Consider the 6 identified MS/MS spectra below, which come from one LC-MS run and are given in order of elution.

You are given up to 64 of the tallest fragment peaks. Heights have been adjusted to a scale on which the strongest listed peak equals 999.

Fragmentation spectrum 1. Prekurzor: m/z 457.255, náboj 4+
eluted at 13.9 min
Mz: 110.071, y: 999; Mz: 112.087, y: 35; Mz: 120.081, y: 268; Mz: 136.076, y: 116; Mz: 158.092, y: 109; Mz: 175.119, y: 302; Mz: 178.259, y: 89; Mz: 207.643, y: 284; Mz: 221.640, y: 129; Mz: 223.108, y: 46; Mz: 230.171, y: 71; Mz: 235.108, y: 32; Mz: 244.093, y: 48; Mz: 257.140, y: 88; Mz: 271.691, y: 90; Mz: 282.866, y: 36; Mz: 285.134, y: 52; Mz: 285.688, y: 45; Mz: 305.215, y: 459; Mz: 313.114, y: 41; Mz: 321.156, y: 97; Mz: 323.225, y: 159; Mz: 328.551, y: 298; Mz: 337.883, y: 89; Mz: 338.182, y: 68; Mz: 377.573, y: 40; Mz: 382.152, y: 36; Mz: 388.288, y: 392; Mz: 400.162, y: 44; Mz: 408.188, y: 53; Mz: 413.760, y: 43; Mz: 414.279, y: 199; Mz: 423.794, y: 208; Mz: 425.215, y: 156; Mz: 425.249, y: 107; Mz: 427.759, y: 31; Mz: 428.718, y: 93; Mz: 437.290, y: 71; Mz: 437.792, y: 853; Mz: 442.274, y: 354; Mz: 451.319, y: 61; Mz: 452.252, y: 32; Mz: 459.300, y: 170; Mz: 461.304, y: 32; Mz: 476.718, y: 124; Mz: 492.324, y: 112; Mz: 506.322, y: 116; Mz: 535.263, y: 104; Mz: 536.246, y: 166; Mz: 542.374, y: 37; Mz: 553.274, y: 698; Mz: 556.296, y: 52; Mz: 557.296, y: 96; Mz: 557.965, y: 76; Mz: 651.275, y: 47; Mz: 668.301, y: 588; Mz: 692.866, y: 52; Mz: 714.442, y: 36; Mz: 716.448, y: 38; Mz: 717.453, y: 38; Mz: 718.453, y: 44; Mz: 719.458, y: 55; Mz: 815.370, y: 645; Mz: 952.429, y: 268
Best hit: (tmtpro)-HK(tmtpro)HFDQSYR (0.99)
Annotated peaks: immonium H at 110.07; b2++ at 437.79; y4 at 553.27; y6 at 815.37; y5 at 668.30; tag ion at 305.22; b1 at 442.27; y1 at 175.12; y7 at 952.43; immonium F at 120.08; a1 at 414.28; y4-NH3 at 536.25; y3 at 425.22; b1++ at 221.64; y7++ at 476.72; immonium Y at 136.08; b3++ at 506.32; y1-NH3 at 158.09; b5+++ at 425.25; y4-H2O at 535.26; y2-NH3 at 321.16; b3+++ at 337.88; int(HF-CO) at 257.14; y2 at 338.18; y6++ at 408.19; y8++ at 692.87; int(HF) at 285.13; int(DQ) at 244.09; y5-NH3 at 651.28; int(HFD) at 400.16; immonium R-NH3 at 112.09

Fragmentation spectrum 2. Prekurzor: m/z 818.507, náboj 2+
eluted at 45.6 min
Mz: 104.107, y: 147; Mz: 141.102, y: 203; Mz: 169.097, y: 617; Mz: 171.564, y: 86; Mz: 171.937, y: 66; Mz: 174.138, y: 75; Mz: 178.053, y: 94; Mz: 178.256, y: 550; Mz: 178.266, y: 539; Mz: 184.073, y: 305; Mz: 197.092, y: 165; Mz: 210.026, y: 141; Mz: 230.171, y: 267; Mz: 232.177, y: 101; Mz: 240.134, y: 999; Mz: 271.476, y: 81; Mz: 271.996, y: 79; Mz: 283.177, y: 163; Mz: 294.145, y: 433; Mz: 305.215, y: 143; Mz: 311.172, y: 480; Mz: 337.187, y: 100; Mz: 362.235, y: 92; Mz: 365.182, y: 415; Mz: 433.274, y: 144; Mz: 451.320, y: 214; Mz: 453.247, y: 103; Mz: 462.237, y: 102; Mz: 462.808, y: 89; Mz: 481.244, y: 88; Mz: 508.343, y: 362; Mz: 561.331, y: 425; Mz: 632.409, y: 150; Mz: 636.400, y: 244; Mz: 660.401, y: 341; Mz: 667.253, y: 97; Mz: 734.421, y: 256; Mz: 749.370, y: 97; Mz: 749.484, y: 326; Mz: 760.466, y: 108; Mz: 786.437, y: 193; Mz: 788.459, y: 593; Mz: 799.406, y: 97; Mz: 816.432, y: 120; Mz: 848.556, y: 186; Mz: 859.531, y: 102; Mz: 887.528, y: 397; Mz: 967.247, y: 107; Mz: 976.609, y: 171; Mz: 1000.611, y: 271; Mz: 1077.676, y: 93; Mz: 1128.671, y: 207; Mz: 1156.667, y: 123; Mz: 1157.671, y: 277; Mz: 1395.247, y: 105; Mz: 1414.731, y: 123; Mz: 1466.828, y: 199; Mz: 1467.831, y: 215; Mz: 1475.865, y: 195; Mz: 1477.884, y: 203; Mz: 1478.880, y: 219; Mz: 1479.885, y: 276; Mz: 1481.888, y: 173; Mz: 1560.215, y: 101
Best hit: (tmtpro)-GAQVQVLQGK(tmtpro) (0.99)
Annotated peaks: b5 at 788.46; b3 at 561.33; b6 at 887.53; y2 at 508.34; b4 at 660.40; y4 at 749.48; b7 at 1000.61; y3 at 636.40; y1 at 451.32; b8 at 1128.67; y5 at 848.56; y6 at 976.61; a4 at 632.41; b2 at 433.27; tag ion at 305.22; a5 at 760.47; a6 at 859.53; b1 at 362.24

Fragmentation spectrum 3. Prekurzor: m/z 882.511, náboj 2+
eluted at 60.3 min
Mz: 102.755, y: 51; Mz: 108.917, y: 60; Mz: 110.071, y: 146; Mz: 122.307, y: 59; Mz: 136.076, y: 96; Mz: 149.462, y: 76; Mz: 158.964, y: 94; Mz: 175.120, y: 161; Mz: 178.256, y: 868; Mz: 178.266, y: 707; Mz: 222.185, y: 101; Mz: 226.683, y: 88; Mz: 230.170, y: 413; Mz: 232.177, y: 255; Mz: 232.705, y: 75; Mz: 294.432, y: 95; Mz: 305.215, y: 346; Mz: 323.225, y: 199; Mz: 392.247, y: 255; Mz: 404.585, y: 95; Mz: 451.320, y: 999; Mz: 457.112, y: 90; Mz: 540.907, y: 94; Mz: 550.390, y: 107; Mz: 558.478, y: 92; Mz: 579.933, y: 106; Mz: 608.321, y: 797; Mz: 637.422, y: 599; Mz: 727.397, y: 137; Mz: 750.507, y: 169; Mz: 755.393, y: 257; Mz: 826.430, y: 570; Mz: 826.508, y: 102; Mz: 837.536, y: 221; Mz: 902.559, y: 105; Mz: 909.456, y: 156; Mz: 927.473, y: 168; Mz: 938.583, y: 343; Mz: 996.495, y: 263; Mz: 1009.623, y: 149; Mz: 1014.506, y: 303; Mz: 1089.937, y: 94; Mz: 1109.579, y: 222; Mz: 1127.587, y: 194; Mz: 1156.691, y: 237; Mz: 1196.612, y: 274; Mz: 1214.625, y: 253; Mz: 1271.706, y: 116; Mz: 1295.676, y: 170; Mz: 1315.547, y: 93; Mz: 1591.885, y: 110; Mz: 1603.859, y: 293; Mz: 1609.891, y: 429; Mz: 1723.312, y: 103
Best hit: (tmtpro)-STDFATSLSVK(tmtpro) (0.99)
Annotated peaks: y1 at 451.32; b3 at 608.32; y3 at 637.42; b5 at 826.43; tag ion at 305.22; y6 at 938.58; b7 at 1014.51; b9-H2O at 1196.61; b7-H2O at 996.50; b4 at 755.39; b1 at 392.25; b9 at 1214.63; y8 at 1156.69; b8-H2O at 1109.58; y5 at 837.54; b8 at 1127.59; b10-H2O at 1295.68; y4 at 750.51; b6 at 927.47; b6-H2O at 909.46; y7 at 1009.62; a4 at 727.40; y9 at 1271.71; y2 at 550.39

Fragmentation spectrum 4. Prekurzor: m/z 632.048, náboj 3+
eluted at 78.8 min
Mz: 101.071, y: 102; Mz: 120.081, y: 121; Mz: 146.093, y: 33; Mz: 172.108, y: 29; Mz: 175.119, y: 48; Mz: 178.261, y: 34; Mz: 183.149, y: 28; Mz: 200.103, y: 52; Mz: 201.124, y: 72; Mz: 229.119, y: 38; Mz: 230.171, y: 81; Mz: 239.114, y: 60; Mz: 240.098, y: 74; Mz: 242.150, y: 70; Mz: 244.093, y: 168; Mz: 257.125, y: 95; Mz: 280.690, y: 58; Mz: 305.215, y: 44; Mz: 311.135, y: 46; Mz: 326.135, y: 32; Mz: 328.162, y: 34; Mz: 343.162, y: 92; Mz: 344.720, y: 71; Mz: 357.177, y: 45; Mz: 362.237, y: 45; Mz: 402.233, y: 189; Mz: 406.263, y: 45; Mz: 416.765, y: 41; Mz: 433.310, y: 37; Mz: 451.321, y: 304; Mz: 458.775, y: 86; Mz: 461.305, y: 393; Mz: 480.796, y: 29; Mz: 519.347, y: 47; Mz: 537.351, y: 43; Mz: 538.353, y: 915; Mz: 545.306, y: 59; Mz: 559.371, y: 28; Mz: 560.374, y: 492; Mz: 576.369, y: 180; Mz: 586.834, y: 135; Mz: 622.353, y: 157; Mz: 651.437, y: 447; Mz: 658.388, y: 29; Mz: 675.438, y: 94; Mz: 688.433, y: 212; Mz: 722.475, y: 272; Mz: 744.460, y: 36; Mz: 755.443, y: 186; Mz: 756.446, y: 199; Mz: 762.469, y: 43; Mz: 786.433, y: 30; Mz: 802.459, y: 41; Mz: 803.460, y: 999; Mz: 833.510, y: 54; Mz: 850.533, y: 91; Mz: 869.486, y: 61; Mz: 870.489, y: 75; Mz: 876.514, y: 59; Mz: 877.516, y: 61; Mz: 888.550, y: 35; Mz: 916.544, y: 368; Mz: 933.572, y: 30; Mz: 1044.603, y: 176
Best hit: (tmtpro)-GVVQDLQQAISK(tmtpro) (0.99)
Annotated peaks: b5 at 803.46; y2 at 538.35; b3 at 560.37; y3 at 651.44; b2 at 461.31; b6 at 916.54; y1 at 451.32; y4 at 722.48; b4 at 688.43; b7 at 1044.60; int(QD) at 244.09; immonium Q at 101.07; int(QQ) at 257.13; int(VQD) at 343.16; y5 at 850.53; int(IS) at 201.12; int(LQ) at 242.15; y5-NH3 at 833.51; int(QA) at 200.10; int(QDL) at 357.18; b1 at 362.24; tag ion at 305.22; y5-H2O++ at 416.77; int(DL) at 229.12; a2 at 433.31; a6 at 888.55; int(QQA) at 328.16; b5-NH3 at 786.43; int(QA-CO) at 172.11; y6-H2O++ at 480.80
Looks chimeric with: (tmtpro)-TIGVSNFNPLQIER [z=3] - y1 at 175.12; b2 at 519.35; y4 at 545.31; b3 at 576.37; y5 at 658.39; b4 at 675.44; y6 at 755.44; b5 at 762.47; y7 at 869.49; b6 at 876.51

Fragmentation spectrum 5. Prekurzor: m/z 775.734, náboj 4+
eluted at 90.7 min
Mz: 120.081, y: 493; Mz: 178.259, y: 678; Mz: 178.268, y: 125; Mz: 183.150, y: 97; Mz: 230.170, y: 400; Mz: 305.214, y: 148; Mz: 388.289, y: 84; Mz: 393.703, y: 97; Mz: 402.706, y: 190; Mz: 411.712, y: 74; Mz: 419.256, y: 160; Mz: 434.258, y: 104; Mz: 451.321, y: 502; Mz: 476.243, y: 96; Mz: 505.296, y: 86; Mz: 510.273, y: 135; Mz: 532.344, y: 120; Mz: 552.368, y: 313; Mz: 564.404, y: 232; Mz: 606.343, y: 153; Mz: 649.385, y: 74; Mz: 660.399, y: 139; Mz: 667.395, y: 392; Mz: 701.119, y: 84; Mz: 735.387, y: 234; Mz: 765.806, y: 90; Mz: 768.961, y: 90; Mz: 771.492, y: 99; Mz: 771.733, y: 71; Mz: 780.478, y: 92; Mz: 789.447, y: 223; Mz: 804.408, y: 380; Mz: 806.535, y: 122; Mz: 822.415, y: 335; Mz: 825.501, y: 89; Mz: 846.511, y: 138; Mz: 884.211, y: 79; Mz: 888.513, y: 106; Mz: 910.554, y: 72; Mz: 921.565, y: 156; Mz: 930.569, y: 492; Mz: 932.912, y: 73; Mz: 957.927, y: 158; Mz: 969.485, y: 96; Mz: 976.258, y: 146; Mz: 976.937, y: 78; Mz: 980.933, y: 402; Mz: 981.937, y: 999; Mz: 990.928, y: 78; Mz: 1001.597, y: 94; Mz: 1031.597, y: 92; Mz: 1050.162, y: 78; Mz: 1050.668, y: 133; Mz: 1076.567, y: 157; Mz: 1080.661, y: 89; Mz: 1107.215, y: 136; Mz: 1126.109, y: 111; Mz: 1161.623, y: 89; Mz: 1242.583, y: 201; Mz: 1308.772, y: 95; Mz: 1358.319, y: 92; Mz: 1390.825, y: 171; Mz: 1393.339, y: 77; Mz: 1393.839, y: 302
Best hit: (tmtpro)-NLQEVLGEEK(tmtpro)LK(tmtpro)EILK(tmtpro) (0.99)
Annotated peaks: y1 at 451.32; y2 at 564.40; b4 at 789.45; b1 at 419.26; tag ion at 305.21; b3 at 660.40; y10++ isotope at 1050.67; y4 at 806.54; b2 at 532.34; b5 at 888.51; parent-NH3++++ at 771.49; b6 at 1001.60; y10++ at 1050.16
Looks chimeric with: (tmtpro)-EATESFASDPILYRPVAVALDTK(tmtpro) [z=4] - b2 at 505.30; y2 at 552.37; b3 at 606.34; y3 at 667.40; b4 at 735.39; y4 at 780.48; b5 at 822.42; b6 at 969.49; b9 at 1242.58

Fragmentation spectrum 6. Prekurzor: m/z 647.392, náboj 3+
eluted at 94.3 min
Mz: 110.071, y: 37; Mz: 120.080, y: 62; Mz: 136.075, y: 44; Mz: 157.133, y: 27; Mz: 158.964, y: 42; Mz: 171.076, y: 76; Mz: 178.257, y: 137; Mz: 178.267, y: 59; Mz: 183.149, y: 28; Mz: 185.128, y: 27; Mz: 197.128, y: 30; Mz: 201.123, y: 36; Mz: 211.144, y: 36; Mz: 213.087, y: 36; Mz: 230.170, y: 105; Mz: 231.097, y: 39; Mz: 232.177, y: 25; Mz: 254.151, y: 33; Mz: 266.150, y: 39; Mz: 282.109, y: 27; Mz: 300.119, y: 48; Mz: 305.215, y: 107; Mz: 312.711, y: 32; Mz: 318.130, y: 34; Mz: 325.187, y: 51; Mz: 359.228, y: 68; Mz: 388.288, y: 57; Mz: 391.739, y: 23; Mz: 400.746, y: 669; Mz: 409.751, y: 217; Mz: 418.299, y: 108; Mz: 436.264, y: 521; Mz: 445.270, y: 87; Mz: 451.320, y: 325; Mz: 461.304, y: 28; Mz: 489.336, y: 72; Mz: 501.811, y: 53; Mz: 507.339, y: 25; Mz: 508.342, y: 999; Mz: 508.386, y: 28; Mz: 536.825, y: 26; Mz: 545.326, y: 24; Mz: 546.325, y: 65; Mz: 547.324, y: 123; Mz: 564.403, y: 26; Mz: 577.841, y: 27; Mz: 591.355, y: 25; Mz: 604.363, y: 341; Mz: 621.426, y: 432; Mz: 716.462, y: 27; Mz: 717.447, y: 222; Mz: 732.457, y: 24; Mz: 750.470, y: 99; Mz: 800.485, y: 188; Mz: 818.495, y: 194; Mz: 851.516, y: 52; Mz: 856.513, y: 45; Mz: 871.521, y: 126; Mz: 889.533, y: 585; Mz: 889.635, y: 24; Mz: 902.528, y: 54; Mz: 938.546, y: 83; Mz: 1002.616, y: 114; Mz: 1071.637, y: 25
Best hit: (tmtpro)-LADITAISTELGK(tmtpro) (0.99)
Annotated peaks: y2 at 508.34; b6 at 889.53; y3 at 621.43; b3 at 604.36; y1 at 451.32; b4 at 717.45; b5 at 818.50; b5-H2O at 800.49; b6-H2O at 871.52; b7 at 1002.62; b1 at 418.30; tag ion at 305.22; y4 at 750.47; y6 at 938.55; b2 at 489.34; y5 at 851.52; int(STE-H2O) at 300.12; int(TE) at 231.10; int(TE-H2O) at 213.09; int(IS) at 201.12; int(STE) at 318.13; int(AI-CO) at 157.13; int(AI) at 185.13; b8-H2O at 1071.64; y4-H2O at 732.46

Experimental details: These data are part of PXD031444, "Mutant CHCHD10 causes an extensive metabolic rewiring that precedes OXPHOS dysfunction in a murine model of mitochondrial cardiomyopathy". Species of origin: Mus musculus. Sample conditions: material: heart. Digestion: trypsin. How were the spectra acquired? On Orbitrap Fusion Lumos, using HCD.